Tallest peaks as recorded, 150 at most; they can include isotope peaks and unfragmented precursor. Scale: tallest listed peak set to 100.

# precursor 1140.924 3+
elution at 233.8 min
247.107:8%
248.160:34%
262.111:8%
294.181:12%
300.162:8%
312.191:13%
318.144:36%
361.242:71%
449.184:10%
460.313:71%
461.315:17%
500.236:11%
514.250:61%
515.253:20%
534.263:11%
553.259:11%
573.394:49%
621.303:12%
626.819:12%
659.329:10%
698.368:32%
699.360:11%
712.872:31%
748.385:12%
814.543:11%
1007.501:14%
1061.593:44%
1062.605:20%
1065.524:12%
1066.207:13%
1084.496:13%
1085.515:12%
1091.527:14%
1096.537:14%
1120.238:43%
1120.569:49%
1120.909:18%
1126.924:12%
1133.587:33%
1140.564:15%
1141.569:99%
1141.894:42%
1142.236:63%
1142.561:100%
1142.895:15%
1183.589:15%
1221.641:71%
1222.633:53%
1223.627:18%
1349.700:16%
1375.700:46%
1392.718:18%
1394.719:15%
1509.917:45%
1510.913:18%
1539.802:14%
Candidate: LAPITSDPTEATAVGAVEASFK[Carbamyl]C[Carbamidomethyl]C[Carbamidomethyl]SGAIIVLTK
Probability: 0.90
Modified residues: carbamylation on K22, carbamidomethylation on C23 and carbamidomethylation on C24
Calculated monoisotopic mass: 3419.7316 Da
Explained intensity: 47%
From protein: Pyruvate kinase PKM (PKM, P14618)
Neutral mass: 3419.750 Da
Ion assignments: 248.16 y2 | 361.24 y3 | 460.31 y4 | 573.39 y5 | 814.54 y8 | 1061.59 y10 | 1221.64 y11 | 1392.72 y12 | 1539.80 y13 | 698.37 b7 | 1096.54 b11 | 1375.70 y12-NH3 | 1007.50 b10-H2O | 1349.70 b14-H2O | 294.18 internal PIT-H2O | 312.19 internal PIT | 500.24 internal PTEAT | 514.25 internal PITSD | 461.32 y4 M+1 | 515.25 internal PITSD M+1 | 1062.61 y10 M+1 | 1222.63 y11 M+1 | 1223.63 y11 M+2

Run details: The sample was prepared from Homo sapiens. Sample conditions: strain: LoVo. Proteolytic enzyme: trypsin. Fragmented by HCD.